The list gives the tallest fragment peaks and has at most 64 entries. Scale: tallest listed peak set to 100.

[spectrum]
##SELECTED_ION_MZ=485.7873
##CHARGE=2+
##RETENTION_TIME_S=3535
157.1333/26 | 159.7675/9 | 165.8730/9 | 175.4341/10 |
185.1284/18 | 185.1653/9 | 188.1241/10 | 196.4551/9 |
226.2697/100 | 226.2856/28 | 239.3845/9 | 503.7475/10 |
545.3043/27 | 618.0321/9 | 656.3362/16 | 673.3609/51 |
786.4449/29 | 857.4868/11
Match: ALLQAIADR
Certainty: 45%
Alternatives: LALQADLAR 35%
Precursor neutral mass: 969.560 Da
Labelled peaks (first sequence): {"a2": 157.1333, "b2": 185.1284, "y5": 545.3043, "y6-NH3": 656.3362, "y6": 673.3609, "y7": 786.4449}

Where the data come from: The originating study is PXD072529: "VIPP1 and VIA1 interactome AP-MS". The study covers Synechocystis sp. PCC 6803 and Chlamydomonas reinhardtii. The peptides result from digestion with trypsin. These are HCD spectra.